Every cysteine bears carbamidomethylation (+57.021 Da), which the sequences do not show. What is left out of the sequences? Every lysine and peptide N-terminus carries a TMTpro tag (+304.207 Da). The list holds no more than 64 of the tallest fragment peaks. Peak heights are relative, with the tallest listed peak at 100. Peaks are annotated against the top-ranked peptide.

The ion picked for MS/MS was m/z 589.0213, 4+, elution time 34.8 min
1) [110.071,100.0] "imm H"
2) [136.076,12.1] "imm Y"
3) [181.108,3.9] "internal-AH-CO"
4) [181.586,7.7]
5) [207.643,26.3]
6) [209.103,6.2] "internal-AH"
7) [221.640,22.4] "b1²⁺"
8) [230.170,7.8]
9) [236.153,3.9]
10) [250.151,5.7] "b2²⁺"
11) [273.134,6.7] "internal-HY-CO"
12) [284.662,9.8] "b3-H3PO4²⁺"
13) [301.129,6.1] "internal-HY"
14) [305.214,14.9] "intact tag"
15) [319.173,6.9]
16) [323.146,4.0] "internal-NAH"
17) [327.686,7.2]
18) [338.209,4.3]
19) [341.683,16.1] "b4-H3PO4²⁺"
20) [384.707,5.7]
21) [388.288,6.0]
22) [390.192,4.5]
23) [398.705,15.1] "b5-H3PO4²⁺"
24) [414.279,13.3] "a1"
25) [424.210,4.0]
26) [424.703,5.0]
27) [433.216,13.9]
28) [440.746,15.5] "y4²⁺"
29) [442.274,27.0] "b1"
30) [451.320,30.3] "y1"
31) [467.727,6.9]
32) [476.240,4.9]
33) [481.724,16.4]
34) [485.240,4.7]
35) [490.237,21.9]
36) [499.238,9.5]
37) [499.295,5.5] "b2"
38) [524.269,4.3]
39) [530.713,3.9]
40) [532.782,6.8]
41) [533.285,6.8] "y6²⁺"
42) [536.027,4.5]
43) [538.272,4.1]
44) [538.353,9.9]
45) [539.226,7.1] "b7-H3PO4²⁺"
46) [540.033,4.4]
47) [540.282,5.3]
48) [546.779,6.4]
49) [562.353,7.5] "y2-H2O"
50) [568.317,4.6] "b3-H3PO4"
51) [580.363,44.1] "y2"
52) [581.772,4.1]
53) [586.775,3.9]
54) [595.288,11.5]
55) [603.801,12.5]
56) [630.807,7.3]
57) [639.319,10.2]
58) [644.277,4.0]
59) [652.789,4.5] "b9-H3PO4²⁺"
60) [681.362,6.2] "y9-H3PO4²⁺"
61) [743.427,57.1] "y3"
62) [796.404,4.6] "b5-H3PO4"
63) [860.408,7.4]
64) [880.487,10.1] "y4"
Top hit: HGS(+79.97)NNS(+79.97)NINAHYEK (confidence 0.99)
Modifications: phosphorylation on S3 and phosphorylation on S6; Molecular formula: C81[13C]14H149N25[15N]4O36P2; Calculated mass: 2352.0546 Da; Explained intensity: 63%; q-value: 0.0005; Source protein: Bromodomain protein 2, putative (PF3D7_1212900, Q8I5S4); Observed mass: 2352.056 Da; Residues the ladder does not order: S3-I8, N9-A10

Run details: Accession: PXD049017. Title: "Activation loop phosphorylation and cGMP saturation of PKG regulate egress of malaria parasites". Organism(s): Plasmodium falciparum 3D7. Experimental condition: strain: 3D7; material: schizonts; treatment: compound 2 for 2 h then washout for 15 min; extract: phosphopeptides (SMOAC TiO2 and Fe-NTA), high pH reversed-phase fraction; tmt mix: PKG-GFP control, pkg T695A and pkg T695E lines (rapamycin treated), 3 biological x 2 technical replicates; fraction: 4. Digested with trypsin. Note that the data were acquired on Orbitrap Eclipse with HCD fragmentation.